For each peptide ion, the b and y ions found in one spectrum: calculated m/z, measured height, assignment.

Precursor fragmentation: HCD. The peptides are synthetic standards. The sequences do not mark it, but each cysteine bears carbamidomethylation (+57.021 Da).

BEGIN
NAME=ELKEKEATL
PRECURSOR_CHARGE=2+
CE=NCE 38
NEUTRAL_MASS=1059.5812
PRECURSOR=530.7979
mz  Int.  annotation
929.494  118  b8
828.446  137  b7
818.462  608  y7
690.367  451  y6
628.366  78  b5
561.324  392  y5
500.271  137  b4
465.251  137  b8++
409.735  196  y7++
371.229  118  b3
243.134  137  b2
233.150  1000  y2
132.102  843  y1
END

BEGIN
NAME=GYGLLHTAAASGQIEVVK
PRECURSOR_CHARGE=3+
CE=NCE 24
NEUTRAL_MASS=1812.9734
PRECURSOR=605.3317
mz  Int.  annotation
1227.612  20  b13
1173.647  40  y12
1099.553  20  b12
1072.600  30  y11
1042.532  50  b11
1001.563  80  y10
955.500  200  b10
930.525  130  y9
884.462  200  b9
859.488  370  y8
813.425  70  b8
797.452  1000  y16++
784.907  30  b16++
772.456  330  y7
768.941  40  y15++
742.388  20  b7
735.373  30  b15++
715.435  140  y6
712.399  140  y14++
670.852  30  b14++
655.857  70  y13++
641.341  10  b6
614.309  70  b13++
587.376  200  y5
550.280  20  b12++
521.769  80  b11++
501.285  10  y10++
478.253  80  b10++
474.292  100  y4
465.766  50  y9++
442.735  80  b9++
430.248  170  y8++
407.216  20  b8++
391.198  20  b4
386.732  40  y7++
358.221  40  y6++
345.250  40  y3
278.114  90  b3
246.181  60  y2
221.092  170  b2
147.113  80  y1
END

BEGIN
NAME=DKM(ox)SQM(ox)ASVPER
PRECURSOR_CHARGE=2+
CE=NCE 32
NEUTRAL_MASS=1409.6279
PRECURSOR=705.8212
mz  Int.  annotation
1236.524  10  b11
1167.513  120  y10
1020.478  330  y9
1010.428  80  b9
933.446  100  y8
824.328  30  b7
805.387  200  y7
753.291  20  b6
658.352  280  y6
648.308  120  y11++
606.255  40  b5
587.315  220  y5
584.260  20  y10++
500.283  140  y4
478.197  40  b4
467.227  10  y8++
401.214  1000  y3
391.165  110  b3
304.162  20  y2
244.129  350  b2
175.119  190  y1
END

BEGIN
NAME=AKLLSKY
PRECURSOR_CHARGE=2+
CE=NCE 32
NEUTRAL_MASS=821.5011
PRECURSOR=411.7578
mz  Int.  annotation
751.471  90  y6
641.434  80  b6
623.376  960  y5
513.340  50  b5
510.292  560  y4
426.307  90  b4
397.208  1000  y3
376.239  290  y6++
313.223  340  b3
310.176  760  y2
200.139  780  b2
182.081  500  y1
END

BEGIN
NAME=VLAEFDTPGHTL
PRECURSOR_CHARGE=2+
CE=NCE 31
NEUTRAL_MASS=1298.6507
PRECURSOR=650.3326
mz  Int.  annotation
1200.589  80  y11
1087.505  600  y10
1016.468  270  y9
887.426  430  y8
740.357  220  y7
625.330  370  y6
524.283  1000  y5
427.230  40  y4
413.239  90  b4
370.208  160  y3
284.197  290  b3
233.150  30  y2
213.160  1000  b2
132.102  30  y1
END

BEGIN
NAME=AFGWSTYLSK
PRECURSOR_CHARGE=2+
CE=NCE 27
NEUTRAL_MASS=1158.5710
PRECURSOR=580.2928
mz  Int.  annotation
1088.541  20  y9
941.473  1000  y8
884.451  160  y7
698.372  400  y6
611.340  60  y5
549.246  10  b5
544.774  110  y9++
510.292  40  y4
471.240  10  y8++
462.214  30  b4
442.729  30  y7++
347.229  60  y3
276.134  100  b3
234.145  120  y2
219.113  310  b2
147.113  40  y1
END

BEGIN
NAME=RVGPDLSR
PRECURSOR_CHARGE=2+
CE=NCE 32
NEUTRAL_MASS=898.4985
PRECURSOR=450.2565
mz  Int.  annotation
743.405  290  y7
725.394  180  b7
644.336  260  y6
638.362  180  b6
587.315  40  y5
525.278  1000  b5
490.262  20  y4
410.251  20  b4
375.235  790  y3
372.206  20  y7++
363.201  20  b7++
322.672  10  y6++
313.198  30  b3
294.161  20  y5++
262.151  30  y2
256.177  30  b2
175.119  360  y1
END

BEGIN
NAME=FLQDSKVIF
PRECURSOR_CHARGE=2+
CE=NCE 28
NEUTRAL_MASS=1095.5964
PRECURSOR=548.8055
mz  Int.  annotation
949.535  120  y8
931.525  340  b8
836.451  830  y7
818.441  1000  b7
719.372  230  b6
708.393  450  y6
593.366  190  y5
591.277  60  b5
506.334  60  y4
504.245  90  b4
475.271  130  y8++
466.266  40  b8++
418.729  200  y7++
409.724  330  b7++
389.218  130  b3
378.239  20  y3
360.190  30  b6++
279.170  230  y2
261.160  650  b2
166.086  730  y1
END

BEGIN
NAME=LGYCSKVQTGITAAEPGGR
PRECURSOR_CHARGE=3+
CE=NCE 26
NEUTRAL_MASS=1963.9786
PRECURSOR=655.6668
mz  Int.  annotation
1207.614  150  b11
1094.530  200  b10
1037.508  60  b9
1029.532  70  y11
936.461  90  b8
928.485  100  y10
926.455  220  y18++
897.944  100  y17++
871.463  90  y9
816.412  210  y16++
808.402  90  b7
790.393  60  b15++
758.379  1000  y8
736.397  100  y15++
725.872  60  b14++
709.334  50  b6
692.881  10  y14++
690.353  100  b13++
657.331  650  y7
654.834  240  b12++
604.311  160  b11++
586.294  820  y6
547.769  240  b10++
519.258  70  b9++
515.257  290  y5
494.207  60  b4
468.734  10  b8++
386.215  670  y4
379.693  150  y8++
334.176  60  b3
329.169  20  y7++
289.162  20  y3
193.611  60  y4++
175.119  10  y1
171.113  40  b2
END

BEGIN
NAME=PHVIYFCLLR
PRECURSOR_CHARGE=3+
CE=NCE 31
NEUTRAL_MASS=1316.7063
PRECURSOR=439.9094
mz  Int.  annotation
871.449  30  y6
757.403  120  b6
708.386  330  y5
610.335  420  b5
561.318  1000  y4
447.271  360  b4
401.287  730  y3
334.187  360  b3
288.203  410  y2
281.163  30  y4++
235.119  640  b2
175.119  330  y1
END

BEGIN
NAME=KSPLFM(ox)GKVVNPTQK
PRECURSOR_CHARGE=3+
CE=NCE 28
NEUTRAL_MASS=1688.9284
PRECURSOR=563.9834
mz  Int.  annotation
1117.603  17  y10
970.568  34  y9
785.452  119  y7
781.424  475  y14++
777.396  17  b7
772.419  85  b14++
737.908  1000  y13++
708.389  34  b13++
689.382  68  y12++
686.383  119  y6
632.840  136  y11++
609.339  34  b11++
587.315  119  y5
573.340  34  b5
559.305  85  y10++
552.318  68  b10++
502.784  34  b9++
473.272  153  y4
313.187  17  b3
275.171  51  y2
216.134  169  b2
147.113  85  y1
END

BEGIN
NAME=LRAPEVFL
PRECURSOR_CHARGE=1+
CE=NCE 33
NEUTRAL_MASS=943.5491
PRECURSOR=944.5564
mz  Int.  annotation
831.472  1000  y7
813.462  160  b7
666.393  60  b6
604.334  120  y5
567.325  360  b5
341.230  140  b3
270.192  100  b2
END

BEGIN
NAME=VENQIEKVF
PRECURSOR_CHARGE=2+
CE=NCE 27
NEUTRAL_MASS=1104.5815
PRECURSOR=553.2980
mz  Int.  annotation
1006.520  340  y8
940.510  820  b8
877.478  980  y7
841.441  510  b7
763.435  200  y6
713.346  380  b6
635.376  500  y5
584.304  280  b5
522.292  520  y4
503.764  30  y8++
471.220  310  b4
470.759  130  b8++
439.243  230  y7++
421.224  140  b7++
393.250  380  y3
382.221  30  y6++
343.161  180  b3
265.155  260  y2
229.118  930  b2
166.086  1000  y1
END

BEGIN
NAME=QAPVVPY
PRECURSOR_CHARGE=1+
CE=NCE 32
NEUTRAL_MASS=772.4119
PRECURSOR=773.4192
mz  Int.  annotation
574.324  150  y5
495.293  430  b5
396.224  360  b4
297.156  140  b3
279.134  1000  y2
200.103  220  b2
END